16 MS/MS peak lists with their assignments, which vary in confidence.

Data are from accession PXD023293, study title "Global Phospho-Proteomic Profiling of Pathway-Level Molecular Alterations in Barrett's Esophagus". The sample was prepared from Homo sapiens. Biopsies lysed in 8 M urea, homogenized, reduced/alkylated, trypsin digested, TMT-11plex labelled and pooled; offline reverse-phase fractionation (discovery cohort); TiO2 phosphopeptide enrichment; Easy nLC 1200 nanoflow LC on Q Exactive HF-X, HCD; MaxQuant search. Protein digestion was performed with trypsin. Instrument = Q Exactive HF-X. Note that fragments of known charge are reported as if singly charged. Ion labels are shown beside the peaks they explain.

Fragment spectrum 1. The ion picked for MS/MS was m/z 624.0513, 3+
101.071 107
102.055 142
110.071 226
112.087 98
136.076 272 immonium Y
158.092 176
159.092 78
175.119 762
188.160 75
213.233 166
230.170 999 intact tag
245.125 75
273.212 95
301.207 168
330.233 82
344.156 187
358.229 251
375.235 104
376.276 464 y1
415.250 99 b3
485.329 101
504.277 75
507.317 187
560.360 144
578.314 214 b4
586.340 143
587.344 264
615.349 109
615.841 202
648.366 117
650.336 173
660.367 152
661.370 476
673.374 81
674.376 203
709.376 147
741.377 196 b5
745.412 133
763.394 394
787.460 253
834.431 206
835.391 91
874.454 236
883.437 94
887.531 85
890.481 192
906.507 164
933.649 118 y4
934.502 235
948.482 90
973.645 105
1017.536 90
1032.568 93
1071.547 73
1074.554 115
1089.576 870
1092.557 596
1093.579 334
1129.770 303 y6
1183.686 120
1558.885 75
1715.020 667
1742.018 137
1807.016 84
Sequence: (tmt)-GGAYYPVTVK(tmt)K(tmt), 0.90
Elemental formula: C80[13C]12H147N16[15N]3O21

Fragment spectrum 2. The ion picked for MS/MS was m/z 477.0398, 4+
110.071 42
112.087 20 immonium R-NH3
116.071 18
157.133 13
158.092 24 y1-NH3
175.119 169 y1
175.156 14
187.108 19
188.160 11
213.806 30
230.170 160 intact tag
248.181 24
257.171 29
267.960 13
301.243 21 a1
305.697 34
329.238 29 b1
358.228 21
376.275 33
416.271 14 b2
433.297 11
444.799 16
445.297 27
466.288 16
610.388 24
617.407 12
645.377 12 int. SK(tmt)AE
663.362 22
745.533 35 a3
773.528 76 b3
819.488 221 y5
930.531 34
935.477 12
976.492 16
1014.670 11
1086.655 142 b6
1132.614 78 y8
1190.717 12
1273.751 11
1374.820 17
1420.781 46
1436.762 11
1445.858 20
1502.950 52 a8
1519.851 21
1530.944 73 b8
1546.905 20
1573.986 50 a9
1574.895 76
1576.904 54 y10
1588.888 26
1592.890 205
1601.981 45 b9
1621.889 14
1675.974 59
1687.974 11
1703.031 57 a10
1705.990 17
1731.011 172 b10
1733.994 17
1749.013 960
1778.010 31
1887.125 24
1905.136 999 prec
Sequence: (tmt)-VSK(tmt)PTDSK(tmt)AER, 0.99
Elemental formula: C74[13C]12H148N19[15N]3O25

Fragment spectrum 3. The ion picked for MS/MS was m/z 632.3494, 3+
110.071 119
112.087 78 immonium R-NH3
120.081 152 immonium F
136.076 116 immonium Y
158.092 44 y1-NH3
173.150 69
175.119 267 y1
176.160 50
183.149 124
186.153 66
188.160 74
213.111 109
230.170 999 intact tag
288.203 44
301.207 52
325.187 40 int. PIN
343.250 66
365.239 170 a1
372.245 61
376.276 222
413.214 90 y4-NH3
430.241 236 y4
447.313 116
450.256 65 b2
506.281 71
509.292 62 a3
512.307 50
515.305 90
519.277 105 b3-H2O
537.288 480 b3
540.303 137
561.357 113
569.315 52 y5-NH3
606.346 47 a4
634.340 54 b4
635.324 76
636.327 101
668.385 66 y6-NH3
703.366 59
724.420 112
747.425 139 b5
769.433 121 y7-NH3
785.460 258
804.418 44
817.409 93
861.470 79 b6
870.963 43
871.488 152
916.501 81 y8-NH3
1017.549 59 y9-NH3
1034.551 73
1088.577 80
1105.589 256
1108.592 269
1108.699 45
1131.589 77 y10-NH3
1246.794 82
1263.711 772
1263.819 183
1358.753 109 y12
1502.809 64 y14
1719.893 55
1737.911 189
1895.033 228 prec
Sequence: (tmt)-YGSPINTFTVRPGTR, 0.99
Elemental formula: C82[13C]4H136N23[15N]O24

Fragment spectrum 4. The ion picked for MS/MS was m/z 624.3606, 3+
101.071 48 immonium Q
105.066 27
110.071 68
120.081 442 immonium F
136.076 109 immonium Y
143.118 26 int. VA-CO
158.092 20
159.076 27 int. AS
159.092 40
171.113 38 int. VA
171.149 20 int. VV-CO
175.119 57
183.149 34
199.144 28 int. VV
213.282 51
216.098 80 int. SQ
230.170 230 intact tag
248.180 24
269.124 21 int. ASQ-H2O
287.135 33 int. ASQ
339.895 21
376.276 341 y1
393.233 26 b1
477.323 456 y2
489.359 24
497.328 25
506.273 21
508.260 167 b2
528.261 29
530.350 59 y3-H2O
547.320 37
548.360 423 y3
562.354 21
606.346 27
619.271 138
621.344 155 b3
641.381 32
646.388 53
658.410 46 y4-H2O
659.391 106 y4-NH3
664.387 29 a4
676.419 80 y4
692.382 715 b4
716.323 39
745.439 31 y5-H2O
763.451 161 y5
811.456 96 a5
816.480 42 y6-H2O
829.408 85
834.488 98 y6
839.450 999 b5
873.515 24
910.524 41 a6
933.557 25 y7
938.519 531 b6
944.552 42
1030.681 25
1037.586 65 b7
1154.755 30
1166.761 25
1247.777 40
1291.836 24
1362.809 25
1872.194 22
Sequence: (tmt)-YDLAFVVASQATK(tmt), 0.99
Elemental formula: C81[13C]8H141N17[15N]2O24

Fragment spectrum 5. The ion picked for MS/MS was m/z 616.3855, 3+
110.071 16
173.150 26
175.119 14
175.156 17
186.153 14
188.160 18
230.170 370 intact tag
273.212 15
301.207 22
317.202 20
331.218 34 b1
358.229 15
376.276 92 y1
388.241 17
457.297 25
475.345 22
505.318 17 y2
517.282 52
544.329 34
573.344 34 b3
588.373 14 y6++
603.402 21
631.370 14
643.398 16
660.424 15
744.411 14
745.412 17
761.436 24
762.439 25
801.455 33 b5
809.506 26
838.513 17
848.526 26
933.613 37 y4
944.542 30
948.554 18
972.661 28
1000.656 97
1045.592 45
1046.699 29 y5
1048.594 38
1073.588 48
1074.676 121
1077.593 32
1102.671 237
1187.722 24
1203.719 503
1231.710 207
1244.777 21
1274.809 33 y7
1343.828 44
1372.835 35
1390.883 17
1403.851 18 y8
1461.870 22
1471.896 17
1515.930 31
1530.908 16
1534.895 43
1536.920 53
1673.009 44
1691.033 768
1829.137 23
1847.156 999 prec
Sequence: (tmt)-TLEVEIAK(tmt)EK(tmt), 0.90
Elemental formula: C75[13C]12H150N15[15N]3O24

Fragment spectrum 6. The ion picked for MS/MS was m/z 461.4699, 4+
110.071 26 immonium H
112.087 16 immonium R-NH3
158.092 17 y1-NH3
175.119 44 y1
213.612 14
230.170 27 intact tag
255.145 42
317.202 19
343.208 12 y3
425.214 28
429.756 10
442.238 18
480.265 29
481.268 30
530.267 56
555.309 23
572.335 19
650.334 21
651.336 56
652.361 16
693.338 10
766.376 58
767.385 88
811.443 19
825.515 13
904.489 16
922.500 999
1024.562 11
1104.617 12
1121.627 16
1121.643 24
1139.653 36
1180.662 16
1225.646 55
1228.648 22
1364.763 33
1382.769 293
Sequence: (tmt)-EFHM(ox)QHPSTC(cam)PAR, 0.60

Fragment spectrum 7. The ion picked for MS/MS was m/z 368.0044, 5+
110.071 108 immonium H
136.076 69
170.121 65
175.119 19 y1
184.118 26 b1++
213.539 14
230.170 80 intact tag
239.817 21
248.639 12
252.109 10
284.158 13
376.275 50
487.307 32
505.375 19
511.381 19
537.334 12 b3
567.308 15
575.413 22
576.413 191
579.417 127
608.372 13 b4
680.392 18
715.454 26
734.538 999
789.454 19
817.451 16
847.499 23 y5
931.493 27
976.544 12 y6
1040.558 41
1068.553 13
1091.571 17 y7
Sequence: (tmt)-HGLAHDEMK(tmt)SPR, 0.90
Elemental formula: C73[13C]8H132N22[15N]2O22S

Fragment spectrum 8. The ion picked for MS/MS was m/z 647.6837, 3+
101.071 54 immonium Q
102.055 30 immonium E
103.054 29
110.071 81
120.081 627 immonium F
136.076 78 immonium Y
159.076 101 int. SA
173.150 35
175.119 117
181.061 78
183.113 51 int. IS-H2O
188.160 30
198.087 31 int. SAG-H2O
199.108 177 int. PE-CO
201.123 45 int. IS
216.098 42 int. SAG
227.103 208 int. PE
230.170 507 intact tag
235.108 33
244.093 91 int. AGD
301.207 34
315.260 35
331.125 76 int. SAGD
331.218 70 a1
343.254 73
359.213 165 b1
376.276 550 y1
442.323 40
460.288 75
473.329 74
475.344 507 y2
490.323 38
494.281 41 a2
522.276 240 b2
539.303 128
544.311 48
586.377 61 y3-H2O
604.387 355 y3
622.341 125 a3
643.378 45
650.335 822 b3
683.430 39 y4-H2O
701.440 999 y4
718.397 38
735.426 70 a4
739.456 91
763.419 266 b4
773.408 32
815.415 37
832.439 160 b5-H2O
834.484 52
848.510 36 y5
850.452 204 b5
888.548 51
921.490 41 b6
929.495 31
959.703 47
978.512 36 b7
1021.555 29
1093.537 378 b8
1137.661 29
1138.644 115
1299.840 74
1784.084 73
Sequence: (tmt)-EYQISAGDFPEVK(tmt), 0.99
Elemental formula: C83[13C]8H139N17[15N]2O27

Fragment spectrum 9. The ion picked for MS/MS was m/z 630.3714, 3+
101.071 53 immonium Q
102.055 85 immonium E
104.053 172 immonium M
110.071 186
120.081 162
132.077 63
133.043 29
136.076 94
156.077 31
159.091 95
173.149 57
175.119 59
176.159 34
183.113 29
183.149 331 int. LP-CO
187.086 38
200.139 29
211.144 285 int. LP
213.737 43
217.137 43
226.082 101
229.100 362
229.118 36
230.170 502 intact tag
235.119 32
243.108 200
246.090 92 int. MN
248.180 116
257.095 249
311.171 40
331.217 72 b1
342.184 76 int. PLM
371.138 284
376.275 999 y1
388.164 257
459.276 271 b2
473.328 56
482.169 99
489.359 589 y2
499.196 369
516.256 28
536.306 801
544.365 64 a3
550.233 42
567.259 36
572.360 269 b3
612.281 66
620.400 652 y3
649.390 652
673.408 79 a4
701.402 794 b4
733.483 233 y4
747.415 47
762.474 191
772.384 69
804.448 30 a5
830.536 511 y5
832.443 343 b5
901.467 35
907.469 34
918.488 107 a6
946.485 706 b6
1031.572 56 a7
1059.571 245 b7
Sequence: (tmt)-TQLEMNLPLMIK(tmt), 0.99
Elemental formula: C79[13C]8H151N17[15N]2O22S2

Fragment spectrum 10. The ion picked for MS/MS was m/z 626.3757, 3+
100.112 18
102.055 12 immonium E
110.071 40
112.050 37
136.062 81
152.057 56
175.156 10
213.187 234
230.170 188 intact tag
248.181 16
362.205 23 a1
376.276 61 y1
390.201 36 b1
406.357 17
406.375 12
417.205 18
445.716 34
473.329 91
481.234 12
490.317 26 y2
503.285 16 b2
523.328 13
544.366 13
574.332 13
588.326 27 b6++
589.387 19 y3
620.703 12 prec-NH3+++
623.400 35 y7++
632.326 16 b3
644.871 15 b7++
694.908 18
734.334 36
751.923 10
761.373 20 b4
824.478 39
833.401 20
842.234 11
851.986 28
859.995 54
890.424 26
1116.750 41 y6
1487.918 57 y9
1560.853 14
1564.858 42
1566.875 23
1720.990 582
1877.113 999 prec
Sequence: (tmt)-C(cam)LEEGK(tmt)LVNK(tmt), 0.90
Elemental formula: C74[13C]12H148N17[15N]3O23S

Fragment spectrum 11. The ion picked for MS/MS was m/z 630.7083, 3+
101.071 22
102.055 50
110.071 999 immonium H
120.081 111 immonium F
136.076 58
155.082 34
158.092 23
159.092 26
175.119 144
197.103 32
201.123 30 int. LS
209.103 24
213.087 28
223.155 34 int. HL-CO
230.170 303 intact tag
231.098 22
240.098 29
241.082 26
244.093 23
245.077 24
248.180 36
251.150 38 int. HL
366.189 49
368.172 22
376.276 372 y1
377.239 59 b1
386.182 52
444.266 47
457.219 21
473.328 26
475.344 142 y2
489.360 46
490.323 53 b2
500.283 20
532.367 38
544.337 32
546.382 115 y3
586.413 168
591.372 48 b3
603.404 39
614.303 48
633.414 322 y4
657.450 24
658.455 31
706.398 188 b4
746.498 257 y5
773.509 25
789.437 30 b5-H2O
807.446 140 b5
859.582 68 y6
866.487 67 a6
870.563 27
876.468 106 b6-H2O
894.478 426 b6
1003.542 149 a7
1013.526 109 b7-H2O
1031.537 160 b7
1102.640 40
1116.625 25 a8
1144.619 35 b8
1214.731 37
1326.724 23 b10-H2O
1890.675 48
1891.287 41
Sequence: (tmt)-FLTDTSHLLSAVK(tmt), 0.99
Elemental formula: C81[13C]8H146N18[15N]2O24

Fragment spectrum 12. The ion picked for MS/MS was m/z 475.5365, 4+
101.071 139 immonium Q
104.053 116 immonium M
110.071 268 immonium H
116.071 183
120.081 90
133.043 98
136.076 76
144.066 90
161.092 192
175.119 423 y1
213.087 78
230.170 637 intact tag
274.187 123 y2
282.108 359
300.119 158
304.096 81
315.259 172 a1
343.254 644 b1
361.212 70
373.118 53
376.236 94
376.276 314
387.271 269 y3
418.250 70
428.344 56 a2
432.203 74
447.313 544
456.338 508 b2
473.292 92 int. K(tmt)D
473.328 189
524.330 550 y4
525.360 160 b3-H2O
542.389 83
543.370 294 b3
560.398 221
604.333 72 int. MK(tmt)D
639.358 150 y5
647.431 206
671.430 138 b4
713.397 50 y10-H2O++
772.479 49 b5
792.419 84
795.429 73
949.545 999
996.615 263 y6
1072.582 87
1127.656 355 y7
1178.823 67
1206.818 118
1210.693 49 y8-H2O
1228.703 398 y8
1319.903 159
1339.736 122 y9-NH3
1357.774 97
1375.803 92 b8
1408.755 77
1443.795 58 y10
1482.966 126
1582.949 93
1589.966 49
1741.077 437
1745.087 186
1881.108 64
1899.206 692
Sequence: (tmt)-LLSQTMK(tmt)DHLVR, 0.99
Elemental formula: C78[13C]8H149N21[15N]2O22S

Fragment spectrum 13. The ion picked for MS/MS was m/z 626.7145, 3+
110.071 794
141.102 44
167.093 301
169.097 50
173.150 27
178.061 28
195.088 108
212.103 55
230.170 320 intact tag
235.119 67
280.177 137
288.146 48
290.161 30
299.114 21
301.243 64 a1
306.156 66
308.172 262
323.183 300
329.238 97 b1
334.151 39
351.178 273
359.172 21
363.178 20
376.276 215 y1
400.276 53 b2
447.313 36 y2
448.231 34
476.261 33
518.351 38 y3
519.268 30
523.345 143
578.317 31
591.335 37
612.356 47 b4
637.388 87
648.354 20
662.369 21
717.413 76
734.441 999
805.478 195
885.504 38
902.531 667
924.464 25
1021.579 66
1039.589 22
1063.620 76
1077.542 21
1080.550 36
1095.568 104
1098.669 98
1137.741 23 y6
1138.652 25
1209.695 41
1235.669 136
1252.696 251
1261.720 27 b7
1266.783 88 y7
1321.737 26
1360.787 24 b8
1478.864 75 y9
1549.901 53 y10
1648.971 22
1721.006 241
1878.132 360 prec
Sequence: (tmt)-VAPDEK(tmt)YVAAK(tmt), 0.90
Elemental formula: C78[13C]12H147N16[15N]3O23

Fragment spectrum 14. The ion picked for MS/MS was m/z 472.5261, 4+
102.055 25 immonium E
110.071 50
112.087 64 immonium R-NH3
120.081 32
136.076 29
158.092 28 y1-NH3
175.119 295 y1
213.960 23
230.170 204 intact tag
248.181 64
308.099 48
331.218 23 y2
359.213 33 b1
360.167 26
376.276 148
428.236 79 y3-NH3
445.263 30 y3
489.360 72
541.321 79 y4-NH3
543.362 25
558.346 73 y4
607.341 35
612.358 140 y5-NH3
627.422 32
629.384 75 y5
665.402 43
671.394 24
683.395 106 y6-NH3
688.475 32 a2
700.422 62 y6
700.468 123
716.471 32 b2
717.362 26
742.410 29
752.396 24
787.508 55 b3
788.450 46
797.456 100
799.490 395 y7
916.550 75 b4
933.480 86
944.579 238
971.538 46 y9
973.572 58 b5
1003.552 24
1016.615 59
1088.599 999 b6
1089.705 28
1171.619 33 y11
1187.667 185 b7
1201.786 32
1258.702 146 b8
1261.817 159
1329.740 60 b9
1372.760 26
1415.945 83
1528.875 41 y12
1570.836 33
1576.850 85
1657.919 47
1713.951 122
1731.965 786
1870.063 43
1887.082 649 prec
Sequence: (tmt)-EK(tmt)AEGDVAALNRR, 0.99
Elemental formula: C74[13C]8H141N23[15N]2O25

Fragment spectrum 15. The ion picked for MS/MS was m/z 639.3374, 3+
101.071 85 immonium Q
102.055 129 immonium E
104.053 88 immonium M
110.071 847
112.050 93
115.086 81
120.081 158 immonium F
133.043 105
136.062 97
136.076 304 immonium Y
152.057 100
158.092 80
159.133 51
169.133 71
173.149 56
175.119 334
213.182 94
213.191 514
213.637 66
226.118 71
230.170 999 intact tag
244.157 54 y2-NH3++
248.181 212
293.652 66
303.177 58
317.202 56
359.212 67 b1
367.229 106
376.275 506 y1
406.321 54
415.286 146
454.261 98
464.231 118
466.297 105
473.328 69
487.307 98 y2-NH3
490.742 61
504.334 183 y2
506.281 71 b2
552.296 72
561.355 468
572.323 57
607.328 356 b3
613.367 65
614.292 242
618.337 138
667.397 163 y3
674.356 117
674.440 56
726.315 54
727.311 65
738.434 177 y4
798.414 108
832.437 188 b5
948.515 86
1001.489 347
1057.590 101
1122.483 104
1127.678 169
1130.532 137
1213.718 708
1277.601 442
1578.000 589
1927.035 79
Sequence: (tmt)-EFTPQM(ox)QAAYQK(tmt), 0.99
Elemental formula: C80[13C]8H136N18[15N]2O25S

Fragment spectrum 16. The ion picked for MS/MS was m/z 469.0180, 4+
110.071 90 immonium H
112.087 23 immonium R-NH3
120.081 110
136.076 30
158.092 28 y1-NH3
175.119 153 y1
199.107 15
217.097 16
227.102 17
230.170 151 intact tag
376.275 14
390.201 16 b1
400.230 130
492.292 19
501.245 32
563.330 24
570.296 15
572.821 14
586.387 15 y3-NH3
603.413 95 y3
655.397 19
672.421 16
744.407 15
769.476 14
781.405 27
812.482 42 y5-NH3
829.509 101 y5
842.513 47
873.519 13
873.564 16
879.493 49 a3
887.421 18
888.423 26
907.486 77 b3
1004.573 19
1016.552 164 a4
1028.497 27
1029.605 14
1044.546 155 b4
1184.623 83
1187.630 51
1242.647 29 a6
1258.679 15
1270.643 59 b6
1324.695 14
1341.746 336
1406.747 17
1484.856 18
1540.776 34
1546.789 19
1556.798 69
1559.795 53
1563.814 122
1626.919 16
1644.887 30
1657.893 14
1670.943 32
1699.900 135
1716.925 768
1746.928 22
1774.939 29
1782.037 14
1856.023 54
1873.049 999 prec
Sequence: (tmt)-C(cam)C(cam)K(tmt)HPEAK(tmt)R, 0.99
Elemental formula: C71[13C]12H140N21[15N]3O20S2